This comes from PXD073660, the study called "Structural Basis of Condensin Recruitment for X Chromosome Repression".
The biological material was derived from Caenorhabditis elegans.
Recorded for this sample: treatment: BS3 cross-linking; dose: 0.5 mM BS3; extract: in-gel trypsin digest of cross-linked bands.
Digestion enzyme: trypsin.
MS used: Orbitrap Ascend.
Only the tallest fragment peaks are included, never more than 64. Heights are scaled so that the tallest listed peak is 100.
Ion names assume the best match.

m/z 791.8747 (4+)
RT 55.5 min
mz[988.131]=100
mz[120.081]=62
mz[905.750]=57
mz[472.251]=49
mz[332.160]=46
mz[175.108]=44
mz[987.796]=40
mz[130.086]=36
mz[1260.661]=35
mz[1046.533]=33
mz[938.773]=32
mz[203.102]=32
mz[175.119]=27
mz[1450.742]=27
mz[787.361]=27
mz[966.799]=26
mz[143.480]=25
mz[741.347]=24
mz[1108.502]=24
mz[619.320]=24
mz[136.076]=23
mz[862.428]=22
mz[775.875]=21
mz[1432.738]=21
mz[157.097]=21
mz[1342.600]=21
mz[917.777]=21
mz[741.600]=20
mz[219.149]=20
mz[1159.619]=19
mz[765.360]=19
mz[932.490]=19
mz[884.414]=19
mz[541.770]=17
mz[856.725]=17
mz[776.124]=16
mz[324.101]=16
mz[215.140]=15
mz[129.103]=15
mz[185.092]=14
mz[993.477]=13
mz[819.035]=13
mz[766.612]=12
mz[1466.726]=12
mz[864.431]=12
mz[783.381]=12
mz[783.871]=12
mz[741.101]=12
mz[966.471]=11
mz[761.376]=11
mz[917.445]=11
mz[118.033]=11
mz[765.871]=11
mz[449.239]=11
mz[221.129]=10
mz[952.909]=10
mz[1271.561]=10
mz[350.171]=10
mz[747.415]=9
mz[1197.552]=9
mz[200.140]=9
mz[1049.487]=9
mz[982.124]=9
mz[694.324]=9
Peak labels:
- imm(F), 120.08
- a2, 175.11
- y1, 175.12
- b2-18, 185.09
- b2, 203.10
- b3-18, 332.16
- b3, 350.17
- b4, 449.24
- y4, 472.25
- y9^2+, 541.77
- y5, 619.32
- y25^4+, 741.35
- y25^4+ isotope, 741.60
- y6, 747.42
- y26^4+, 766.61
- prec-64^4+, 775.88
- prec-64^4+ isotope, 776.12
- y14^2+, 787.36
- y17^2+, 952.91
- y25^3+, 988.13
- y10, 1197.55
- b10, 1260.66
Rank 1: TTFVFLDHLK[+58.0055]DTDTSGMDSTM[+15.9949]KFPAER
Confidence: less likely
Runners-up: none found
Neutral mass: 3163.470 Da